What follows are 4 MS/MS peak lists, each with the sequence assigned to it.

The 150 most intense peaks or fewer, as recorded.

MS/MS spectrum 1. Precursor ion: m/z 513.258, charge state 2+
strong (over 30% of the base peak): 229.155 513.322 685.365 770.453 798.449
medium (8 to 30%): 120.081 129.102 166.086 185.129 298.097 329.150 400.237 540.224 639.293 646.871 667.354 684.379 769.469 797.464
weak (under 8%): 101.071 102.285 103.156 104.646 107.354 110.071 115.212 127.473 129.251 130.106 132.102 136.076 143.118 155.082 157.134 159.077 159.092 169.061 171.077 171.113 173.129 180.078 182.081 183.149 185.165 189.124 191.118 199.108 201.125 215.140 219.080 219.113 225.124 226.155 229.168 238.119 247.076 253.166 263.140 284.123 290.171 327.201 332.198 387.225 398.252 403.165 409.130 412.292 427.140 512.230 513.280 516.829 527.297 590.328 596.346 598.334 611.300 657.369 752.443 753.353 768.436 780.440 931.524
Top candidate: HC(cam)ELVPTGL, high, 90%
Modified residues: carbamidomethylation on C2
Annotation:
110.071: H immonium
132.102: y1
171.113: y2-H2O
189.124: y2
290.171: y3
298.097: b2
387.225: y4
409.130: b3-H2O
427.140: b3
512.230: a4
540.224: b4
611.300: a5
639.293: b5

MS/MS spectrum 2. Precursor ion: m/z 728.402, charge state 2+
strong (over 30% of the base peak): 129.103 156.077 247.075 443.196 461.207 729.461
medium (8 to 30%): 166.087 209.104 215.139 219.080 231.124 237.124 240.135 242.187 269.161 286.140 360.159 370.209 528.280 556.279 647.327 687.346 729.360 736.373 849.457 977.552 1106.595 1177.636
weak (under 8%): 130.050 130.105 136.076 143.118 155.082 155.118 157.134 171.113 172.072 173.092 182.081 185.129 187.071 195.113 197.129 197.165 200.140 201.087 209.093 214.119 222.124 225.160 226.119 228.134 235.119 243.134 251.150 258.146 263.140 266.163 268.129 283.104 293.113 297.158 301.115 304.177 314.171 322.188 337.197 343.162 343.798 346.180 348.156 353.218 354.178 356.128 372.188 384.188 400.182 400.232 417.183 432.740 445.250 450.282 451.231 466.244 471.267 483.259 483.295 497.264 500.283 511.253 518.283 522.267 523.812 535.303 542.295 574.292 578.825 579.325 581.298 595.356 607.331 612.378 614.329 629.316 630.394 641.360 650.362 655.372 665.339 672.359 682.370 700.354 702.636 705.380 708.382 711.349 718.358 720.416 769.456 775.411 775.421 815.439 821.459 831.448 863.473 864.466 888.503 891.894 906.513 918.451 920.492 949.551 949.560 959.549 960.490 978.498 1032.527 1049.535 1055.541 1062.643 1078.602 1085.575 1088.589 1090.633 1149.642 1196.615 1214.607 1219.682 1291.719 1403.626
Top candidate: IKEGNVKHAIEAF, high, 90%
Modified residues: none
Annotation:
166.087: y1
225.160: b2-NH3
237.124: y2
242.187: b2
348.156: y3-H2O
353.218: b3-H2O
445.250: b8-NH3^2+
542.295: b5
641.360: b6
687.346: y6
769.456: b7
815.439: y7
888.503: b8-H2O
906.513: b8
949.560: a9
959.549: b9-H2O
977.552: b9
1062.643: a10
1085.575: y10
1090.633: b10
1196.615: y11-H2O
1214.607: y11
1219.682: b11

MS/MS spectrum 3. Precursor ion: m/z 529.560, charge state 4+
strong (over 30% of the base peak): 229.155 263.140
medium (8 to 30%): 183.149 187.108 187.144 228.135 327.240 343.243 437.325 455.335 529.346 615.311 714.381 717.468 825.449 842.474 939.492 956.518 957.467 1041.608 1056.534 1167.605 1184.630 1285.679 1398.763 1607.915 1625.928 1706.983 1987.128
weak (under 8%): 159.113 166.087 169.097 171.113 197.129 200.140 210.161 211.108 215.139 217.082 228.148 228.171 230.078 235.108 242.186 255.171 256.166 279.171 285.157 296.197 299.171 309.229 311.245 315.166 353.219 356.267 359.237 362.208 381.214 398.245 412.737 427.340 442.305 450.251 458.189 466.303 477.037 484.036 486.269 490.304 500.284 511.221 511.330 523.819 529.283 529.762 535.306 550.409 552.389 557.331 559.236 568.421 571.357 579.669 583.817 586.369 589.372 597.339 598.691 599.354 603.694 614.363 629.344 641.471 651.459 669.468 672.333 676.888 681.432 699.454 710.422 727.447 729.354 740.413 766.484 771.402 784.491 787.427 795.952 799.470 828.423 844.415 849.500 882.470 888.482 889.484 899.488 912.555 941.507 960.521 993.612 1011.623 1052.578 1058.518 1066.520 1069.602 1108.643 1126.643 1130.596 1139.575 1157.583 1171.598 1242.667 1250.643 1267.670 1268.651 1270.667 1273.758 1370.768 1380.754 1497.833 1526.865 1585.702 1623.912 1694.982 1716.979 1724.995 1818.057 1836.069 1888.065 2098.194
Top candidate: KVTREIDGGLDTIKVKVPF, very high, 99%
Modified residues: none
Annotation:
166.087: y1
171.113: int GL
187.144: int TI-CO
197.129: int VP
210.161: b2-H2O
215.139: int TI
217.082: int DT
228.135: int GGL
228.171: b2
230.078: int DGG
242.186: int IK
263.140: y2
299.171: b5-NH3^2+
327.240: int VKV
356.267: int KVK
359.237: y6^2+
362.208: y3
412.737: b7-H2O^2+
442.305: int TIKV
450.251: b8^2+
455.335: int KVKV
466.303: y8^2+
486.269: int VTRE
490.304: y4
500.284: int TREI
523.819: y9^2+
535.306: b10^2+
571.357: y10-H2O^2+
583.817: b11-H2O^2+
586.369: a5
589.372: y5
597.339: b5-NH3
614.363: b5
699.454: a6
710.422: b6-NH3
717.468: y6
727.447: b6
825.449: b7-NH3
842.474: b7
882.470: b8-NH3
939.492: b9-NH3
956.518: b9
1041.608: a10
1052.578: b10-NH3
1069.602: b10
1167.605: b11-NH3
1184.630: b11
1267.670: b12-H2O
1268.651: b12-NH3
1273.758: y12
1285.679: b12
1370.768: y13-H2O
1380.754: b13-H2O
1398.763: b13
1526.865: b14
1607.915: b15-H2O
1625.928: b15
1836.069: b17-NH3
1888.065: y17
1987.128: y18

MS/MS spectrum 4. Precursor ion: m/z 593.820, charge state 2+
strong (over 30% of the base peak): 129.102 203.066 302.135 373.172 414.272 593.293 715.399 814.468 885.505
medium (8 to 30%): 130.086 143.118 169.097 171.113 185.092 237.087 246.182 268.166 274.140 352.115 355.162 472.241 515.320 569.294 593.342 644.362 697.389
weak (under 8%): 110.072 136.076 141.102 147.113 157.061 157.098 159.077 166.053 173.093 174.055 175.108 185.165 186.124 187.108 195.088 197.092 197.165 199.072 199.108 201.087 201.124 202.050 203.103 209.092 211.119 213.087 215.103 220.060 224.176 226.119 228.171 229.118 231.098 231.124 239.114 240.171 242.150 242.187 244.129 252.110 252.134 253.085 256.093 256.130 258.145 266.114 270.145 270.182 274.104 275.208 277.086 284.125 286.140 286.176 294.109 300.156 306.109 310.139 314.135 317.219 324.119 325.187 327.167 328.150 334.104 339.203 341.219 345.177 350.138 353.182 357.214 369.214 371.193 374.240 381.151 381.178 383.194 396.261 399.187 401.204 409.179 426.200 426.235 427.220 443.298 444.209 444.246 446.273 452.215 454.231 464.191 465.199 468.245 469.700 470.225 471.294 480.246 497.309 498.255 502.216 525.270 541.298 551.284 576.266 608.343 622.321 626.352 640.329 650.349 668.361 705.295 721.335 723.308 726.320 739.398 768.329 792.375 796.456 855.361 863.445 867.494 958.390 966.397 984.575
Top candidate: SDVAVAETPAVK, very high, 99%
Modified residues: none
Annotation:
129.102: y1-H2O
130.086: y1-NH3
141.102: int PA-CO
143.118: int VA-CO
147.113: y1
169.097: int PA
171.113: int VA
173.093: int AE-CO
187.108: int DV-CO
199.108: int TP
201.087: int AE
203.066: b2
203.103: int ET-CO
213.087: int ET-H2O
215.103: int DV
228.171: y2-H2O
231.098: int ET
242.150: int AVA
246.182: y2
252.134: int TPA-H2O
268.166: int PAV
270.145: int TPA
270.182: int VAV
274.140: a3
284.125: b3-H2O
286.140: int DVA
300.156: int VAE
302.135: b3
310.139: int ETP-H2O
317.219: y3
328.150: int ETP
341.219: int VAVA
345.177: a4
355.162: b4-H2O
369.214: int TPAV
371.193: int AVAE
373.172: b4
396.261: y4-H2O
399.187: int AETP
401.204: int VAET
414.272: y4
444.246: a5
454.231: b5-H2O
472.241: b5
497.309: y5-H2O
515.320: y5
525.270: b6-H2O
541.298: y11-H2O^2+
626.352: y6-H2O
644.362: y6
697.389: y7-H2O
715.399: y7
796.456: y8-H2O
814.468: y8
867.494: y9-H2O
885.505: y9
984.575: y10

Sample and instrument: The sample was sourced from Caenorhabditis elegans. Cleavage enzyme: chymotrypsin.